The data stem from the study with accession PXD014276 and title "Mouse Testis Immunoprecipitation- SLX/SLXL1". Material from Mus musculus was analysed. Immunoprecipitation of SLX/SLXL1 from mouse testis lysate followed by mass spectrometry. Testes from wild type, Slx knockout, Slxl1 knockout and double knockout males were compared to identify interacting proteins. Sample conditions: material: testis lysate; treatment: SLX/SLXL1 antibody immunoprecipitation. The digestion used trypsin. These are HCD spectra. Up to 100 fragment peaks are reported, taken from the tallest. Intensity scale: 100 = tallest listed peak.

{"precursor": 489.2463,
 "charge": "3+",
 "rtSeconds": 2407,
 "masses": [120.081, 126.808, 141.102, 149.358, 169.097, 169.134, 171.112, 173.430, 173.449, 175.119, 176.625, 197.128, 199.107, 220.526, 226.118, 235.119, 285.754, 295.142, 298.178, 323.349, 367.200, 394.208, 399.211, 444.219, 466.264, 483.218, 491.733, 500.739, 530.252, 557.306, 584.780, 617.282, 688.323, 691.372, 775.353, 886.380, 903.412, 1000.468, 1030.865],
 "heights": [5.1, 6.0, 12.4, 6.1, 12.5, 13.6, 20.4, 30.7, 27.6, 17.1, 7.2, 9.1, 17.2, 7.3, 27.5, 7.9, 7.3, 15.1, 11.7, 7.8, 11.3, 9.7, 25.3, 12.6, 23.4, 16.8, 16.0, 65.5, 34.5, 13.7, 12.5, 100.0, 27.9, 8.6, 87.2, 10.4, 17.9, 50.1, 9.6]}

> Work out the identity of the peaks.
175.12: y1
399.21: y3
530.25: y4
617.28: y5
688.32: y6
775.35: y7
903.41: y8
1000.47: y9
500.74: y9^2+
584.78: y11^2+
197.13: b2
298.18: b3
466.26: b5
691.37: b7
886.38: y8-17
491.73: y9-18^2+
169.13: a2
141.10: internal PA-28
169.10: internal PA
171.11: internal PT-28
199.11: internal PT
226.12: internal PQ
367.20: internal PTPA
394.21: internal PAPQ

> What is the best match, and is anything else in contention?
VPTPAPQSASMSHR [99%]

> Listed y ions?
y1, y3, y4, y5, y6, y7, y8, y9 and y11.